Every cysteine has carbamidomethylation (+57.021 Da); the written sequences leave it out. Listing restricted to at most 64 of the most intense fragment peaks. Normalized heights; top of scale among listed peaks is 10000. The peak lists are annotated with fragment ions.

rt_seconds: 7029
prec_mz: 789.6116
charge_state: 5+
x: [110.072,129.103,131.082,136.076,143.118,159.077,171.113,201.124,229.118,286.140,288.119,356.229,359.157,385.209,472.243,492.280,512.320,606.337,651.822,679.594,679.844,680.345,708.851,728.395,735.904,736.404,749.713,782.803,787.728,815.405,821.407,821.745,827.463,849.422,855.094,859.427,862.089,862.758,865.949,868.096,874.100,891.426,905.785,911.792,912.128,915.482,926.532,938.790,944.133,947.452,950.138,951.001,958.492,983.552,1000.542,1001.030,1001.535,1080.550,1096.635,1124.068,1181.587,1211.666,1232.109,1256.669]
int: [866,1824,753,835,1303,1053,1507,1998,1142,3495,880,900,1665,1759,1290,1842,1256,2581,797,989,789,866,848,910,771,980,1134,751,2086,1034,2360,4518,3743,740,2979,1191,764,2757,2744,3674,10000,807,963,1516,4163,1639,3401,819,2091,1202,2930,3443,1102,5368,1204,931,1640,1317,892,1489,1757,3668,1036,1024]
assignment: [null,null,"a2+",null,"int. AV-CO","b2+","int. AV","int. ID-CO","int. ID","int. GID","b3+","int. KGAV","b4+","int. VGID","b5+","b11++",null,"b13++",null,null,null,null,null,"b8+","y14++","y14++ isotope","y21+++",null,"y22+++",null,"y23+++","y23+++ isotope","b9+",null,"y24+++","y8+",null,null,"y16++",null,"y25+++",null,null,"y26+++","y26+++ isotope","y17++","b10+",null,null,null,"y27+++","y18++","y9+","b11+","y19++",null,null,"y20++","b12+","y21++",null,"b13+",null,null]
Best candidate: ASEAIKGAVVGIDLGTTNSCVAVMEGKQAKVLENAEGAR
Assignment confidence: 0.99
Mods: only the fixed ones
Monoisotopic mass: 3943.0143 Da
Precursor mass error: +1.9 ppm
Explained intensity: 74%
Bond coverage: 23 of 38
Residues the ladder does not order: A1-S2, K6-A8, M24-E25, G26-K30, L32-R39

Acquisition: Sample species: Homo sapiens. Sample conditions: strain: K562; material: cytoplasmic fraction; extract: total protein; method: nanoLC-MS/MS Q Exactive Plus, data-dependent. Fragmentation method: HCD.